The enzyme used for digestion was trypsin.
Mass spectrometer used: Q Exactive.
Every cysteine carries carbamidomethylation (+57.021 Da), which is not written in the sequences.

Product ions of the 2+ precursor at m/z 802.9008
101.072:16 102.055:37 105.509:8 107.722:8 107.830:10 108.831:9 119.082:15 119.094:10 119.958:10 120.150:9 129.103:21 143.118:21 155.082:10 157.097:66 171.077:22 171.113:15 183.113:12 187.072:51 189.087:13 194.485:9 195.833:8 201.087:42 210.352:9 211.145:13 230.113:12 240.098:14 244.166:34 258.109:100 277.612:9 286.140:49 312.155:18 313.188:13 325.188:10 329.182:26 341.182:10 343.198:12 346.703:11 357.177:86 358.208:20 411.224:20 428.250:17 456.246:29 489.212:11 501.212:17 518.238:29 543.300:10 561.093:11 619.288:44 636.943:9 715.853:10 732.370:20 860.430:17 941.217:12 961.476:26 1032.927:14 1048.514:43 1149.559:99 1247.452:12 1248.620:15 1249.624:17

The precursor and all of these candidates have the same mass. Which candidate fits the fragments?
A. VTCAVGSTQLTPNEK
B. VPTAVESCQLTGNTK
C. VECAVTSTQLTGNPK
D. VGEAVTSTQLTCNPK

Candidate D, VGEAVTSTQLTCNPK. Matched b and y ions by option: 0 for A, 0 for B, 2 for C and 14 for D.

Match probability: 99%
Ions assigned: 101.072 = Imm-Q, 102.055 = Imm-E, 129.103 = a2, 143.118 = int AV-CO, 157.097 = b2, 171.077 = int TS-H2O, 171.113 = int AV, 187.072 = int GE, 189.087 = int TS, 201.087 = int EA, 230.113 = int TQ, 240.098 = int GEA-H2O, 244.166 = y2, 258.109 = int GEA, 286.140 = b3, 325.188 = int TQL-H2O, 329.182 = a4, 341.182 = y3-NH3, 343.198 = int TQL, 357.177 = b4, 358.208 = y3, 428.250 = a5, 456.246 = b5, 489.212 = int LTCN, 501.212 = y4-NH3, 518.238 = y4, 619.288 = y5, 715.853 = y13-H2O^2, 732.370 = y6, 860.430 = y7, 961.476 = y8, 1048.514 = y9, 1149.559 = y10, 1248.620 = y11, 1249.624 = y11 isotope